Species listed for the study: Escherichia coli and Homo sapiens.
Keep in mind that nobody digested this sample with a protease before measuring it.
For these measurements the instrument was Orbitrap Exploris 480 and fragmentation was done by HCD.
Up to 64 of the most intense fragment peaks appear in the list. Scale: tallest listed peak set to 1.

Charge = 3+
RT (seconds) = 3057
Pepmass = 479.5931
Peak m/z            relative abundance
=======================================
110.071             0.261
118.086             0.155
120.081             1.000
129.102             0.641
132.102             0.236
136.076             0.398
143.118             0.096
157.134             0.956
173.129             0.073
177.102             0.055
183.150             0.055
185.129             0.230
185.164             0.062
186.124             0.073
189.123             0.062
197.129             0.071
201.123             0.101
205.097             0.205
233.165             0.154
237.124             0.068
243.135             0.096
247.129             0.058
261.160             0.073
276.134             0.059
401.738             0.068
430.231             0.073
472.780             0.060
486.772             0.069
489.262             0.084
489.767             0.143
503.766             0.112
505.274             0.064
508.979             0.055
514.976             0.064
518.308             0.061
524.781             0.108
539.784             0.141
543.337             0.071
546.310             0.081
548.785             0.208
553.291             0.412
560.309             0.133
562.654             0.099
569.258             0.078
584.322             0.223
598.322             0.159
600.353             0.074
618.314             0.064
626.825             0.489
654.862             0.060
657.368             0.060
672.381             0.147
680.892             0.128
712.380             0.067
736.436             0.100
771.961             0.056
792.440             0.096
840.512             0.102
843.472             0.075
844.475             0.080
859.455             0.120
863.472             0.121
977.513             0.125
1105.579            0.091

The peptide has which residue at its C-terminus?
It is aspartate (D).

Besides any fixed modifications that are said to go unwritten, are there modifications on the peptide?
No modification to report.

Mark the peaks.
y(2) +LD at 247.129, y(6) at 792.440, y(7) +A at 863.472, y(8) +N at 977.513, y(8)²⁺ at 489.262, y(9)²⁺ +A at 524.781, y(10) +G at 1105.579, y(10)²⁺ at 553.291, y(11)²⁺ +F at 626.825, b(2) +AL at 185.129, y(11)-NH3²⁺ at 618.314, a(2) at 157.134, int FGA at 276.134, imm F at 120.081

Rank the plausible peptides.
ALFGANANRKFLD, probability 99%

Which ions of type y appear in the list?
y2, y6, y7, y8, y9, y10 and y11.